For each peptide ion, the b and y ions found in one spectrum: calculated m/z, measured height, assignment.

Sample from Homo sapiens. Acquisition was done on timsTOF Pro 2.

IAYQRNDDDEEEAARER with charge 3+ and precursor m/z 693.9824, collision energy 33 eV
495.236 | 100 y8^2
552.749 | 53 y9^2
610.763 | 39 b10^2
430.715 | 34 y7^2
301.672 | 32 y5^2
731.379 | 29 y6
431.214 | 24 b7^2
953.414 | 23 b16^2
610.263 | 19 y10^2
230.635 | 18 y3^2
366.193 | 12 y6^2
976.448 | 11 b8
739.805 | 11 b12^2
1478.603 | 11 b12
602.337 | 5 y5
632.352 | 5 b5
861.421 | 5 b7
866.878 | 5 y14^2
1091.475 | 5 b9

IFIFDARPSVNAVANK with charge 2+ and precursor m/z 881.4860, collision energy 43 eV
374.244 | 100 b3
1430.779 | 92 b13
431.261 | 87 y4
261.160 | 83 b2
332.193 | 82 y3
261.156 | 66 y2
1126.633 | 66 y11
616.341 | 52 y6
1615.859 | 51 b15
863.477 | 41 b7
1146.631 | 35 b10
899.495 | 34 y9
636.339 | 32 b5
1388.728 | 30 y13
715.410 | 23 y7
1241.660 | 18 y12
1501.816 | 17 b14
960.530 | 15 b8
1331.711 | 15 b12
1501.812 | 15 y14
1260.674 | 14 b11

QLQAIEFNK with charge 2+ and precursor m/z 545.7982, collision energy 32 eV
242.150 | 100 b2
537.267 | 53 y4
370.208 | 46 b3
849.446 | 37 y7
650.351 | 34 y5
408.224 | 33 y3
944.484 | 31 b8
261.156 | 20 y2
721.388 | 9 y6

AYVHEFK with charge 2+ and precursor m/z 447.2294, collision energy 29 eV
560.283 | 100 y4
294.181 | 93 y2
423.224 | 87 y3
600.278 | 69 b5
659.351 | 52 y5
822.414 | 39 y6
235.108 | 26 b2
471.235 | 19 b4

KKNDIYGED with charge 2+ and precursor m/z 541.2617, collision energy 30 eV
599.351 | 100 b5
486.267 | 64 b4
320.109 | 58 y3
762.414 | 57 b6
263.087 | 45 y2
819.436 | 45 b7
948.479 | 45 b8
483.172 | 43 y4
596.256 | 36 y5
953.421 | 21 y8
371.240 | 18 b3
257.197 | 17 b2

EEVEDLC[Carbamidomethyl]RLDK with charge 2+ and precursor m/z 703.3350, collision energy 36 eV
259.092 | 100 b2
919.467 | 99 y7
1048.509 | 88 y8
531.325 | 78 y4
487.203 | 65 b4
358.161 | 58 b3
715.314 | 54 b6
691.356 | 36 y5
1144.530 | 15 b9
1147.578 | 15 y9
804.440 | 14 y6
1259.557 | 14 b10

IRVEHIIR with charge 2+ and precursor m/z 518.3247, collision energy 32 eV
538.346 | 100 y4
667.389 | 93 y5
635.362 | 52 b5
748.446 | 27 b6
766.457 | 24 y6
861.531 | 23 b7